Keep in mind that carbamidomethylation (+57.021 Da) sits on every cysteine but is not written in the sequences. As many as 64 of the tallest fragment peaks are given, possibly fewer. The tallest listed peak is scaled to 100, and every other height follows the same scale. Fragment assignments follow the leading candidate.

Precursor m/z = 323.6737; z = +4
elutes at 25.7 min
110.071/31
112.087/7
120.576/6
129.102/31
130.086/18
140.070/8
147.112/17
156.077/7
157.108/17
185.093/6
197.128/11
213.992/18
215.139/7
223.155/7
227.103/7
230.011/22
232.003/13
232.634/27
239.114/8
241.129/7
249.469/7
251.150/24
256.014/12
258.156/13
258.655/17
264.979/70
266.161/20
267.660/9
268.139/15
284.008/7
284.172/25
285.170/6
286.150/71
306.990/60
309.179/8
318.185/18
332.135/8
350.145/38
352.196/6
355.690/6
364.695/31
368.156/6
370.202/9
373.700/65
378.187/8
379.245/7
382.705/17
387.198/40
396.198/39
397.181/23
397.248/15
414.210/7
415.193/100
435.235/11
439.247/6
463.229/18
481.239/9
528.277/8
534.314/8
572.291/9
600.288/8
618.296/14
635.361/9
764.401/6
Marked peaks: b3 at 415.193 | b2 at 286.150 | y6-H2O²⁺ at 373.700 | a3 at 387.198 | internal ETH-H2O at 350.145 | y1-H2O at 129.102 | immonium H at 110.071 | y2 at 284.172 | internal HL at 251.150 | b3-H2O at 397.181 | y2-H2O at 266.161 | y5²⁺ at 318.185 | y1-NH3 at 130.086 | y1 at 147.112 | y6²⁺ at 382.705 | b2-H2O at 268.139 | a2 at 258.156 | y4²⁺ at 267.660 | internal IETH at 481.239 | y5 at 635.361 | y4 at 534.314 | y5-H2O²⁺ at 309.179 | b4 at 528.277 | internal TH at 239.114 | immonium R-NH3 at 112.087 | y3-H2O at 379.245 | internal HL-CO at 223.155 | y7²⁺ at 439.247 | internal ETH at 368.156 | y6 at 764.401 | internal THL at 352.196
Ranked matches:
1) REEIETHLHK 99%
Formula: C55H90N18O18
Calculated monoisotopic mass: 1290.6680 Da
Neutral mass: 1290.666 Da

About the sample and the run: Organism: Homo sapiens. Fragmentation | HCD.